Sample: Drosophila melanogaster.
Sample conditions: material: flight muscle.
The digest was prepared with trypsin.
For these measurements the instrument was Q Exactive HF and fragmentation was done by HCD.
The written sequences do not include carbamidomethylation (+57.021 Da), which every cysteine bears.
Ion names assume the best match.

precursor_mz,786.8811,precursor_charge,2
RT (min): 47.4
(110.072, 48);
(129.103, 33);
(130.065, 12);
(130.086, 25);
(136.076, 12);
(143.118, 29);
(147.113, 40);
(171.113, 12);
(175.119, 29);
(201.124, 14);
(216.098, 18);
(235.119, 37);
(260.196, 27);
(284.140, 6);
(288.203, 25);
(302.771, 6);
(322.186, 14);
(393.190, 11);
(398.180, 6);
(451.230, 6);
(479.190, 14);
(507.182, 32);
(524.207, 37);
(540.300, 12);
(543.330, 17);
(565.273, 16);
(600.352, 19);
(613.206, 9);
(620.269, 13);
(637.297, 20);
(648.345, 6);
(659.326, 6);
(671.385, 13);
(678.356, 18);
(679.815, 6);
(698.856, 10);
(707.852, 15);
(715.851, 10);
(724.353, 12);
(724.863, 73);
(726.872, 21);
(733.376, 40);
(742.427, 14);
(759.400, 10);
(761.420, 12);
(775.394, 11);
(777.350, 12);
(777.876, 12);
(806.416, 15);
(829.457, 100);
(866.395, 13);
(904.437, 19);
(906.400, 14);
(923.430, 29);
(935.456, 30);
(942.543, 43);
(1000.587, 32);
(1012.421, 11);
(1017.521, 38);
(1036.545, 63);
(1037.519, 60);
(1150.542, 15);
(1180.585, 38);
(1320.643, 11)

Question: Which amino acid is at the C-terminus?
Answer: Arginine [R].

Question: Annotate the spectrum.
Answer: y1+ +R at 175.119, y2+ +I at 288.203, y7+ at 775.394, y8+ +E at 904.437, y9+ +I at 1017.521, y10+ +Y at 1180.585, y11++ +H at 659.326, y12++ +P at 707.852, b4+ at 393.190, p-H2O++ at 777.876, immonium H at 110.072, immonium Y at 136.076

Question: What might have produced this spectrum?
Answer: SAPHYIETAADEIR, probability 0.90

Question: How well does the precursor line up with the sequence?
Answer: Compared with the calculated m/z (786.8863), the error amounts to -6.6 ppm.

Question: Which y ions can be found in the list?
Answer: y1, y2, y7, y8, y9, y10, y11 and y12.

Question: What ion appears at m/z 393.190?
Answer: That peak, m/z 393.190, is b4+: the first 4 residues (SAPH), charge 1+.

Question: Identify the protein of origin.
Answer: non-specific serine/threonine protein kinase (Srpk79D, M9NGC6), residues 380 to 393.